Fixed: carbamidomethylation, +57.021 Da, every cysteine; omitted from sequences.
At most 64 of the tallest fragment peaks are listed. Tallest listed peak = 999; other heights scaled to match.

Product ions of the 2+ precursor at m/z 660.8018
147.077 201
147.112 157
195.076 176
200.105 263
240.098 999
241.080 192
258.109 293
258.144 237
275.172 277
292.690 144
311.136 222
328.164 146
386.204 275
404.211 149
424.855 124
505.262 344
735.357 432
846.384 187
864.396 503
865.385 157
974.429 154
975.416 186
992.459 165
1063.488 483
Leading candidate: EQAQETETEQK (confidence 0.99)
Modified residues: none; Chemical formula: C52H85N15O25; Calculated monoisotopic mass: 1319.5841 Da; Precursor mass error: +3.7 ppm
Assignments: y1 = 147.112; y2 = 275.172; y3 = 404.211; y4 = 505.262; y6 = 735.357; y7 = 864.396; y8 = 992.459; y9 = 1063.488; b2 = 258.109; y2-17 = 258.144; y3-18 = 386.204; y7-18 = 846.384; y8-18 = 974.429; y8-17 = 975.416; b2-18 = 240.098; b2-17 = 241.080; b3-18 = 311.136; QA internal = 200.105; QAQ internal = 328.164

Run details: The peptides result from digestion with trypsin. Data were collected with HCD fragmentation on Orbitrap Exploris 240.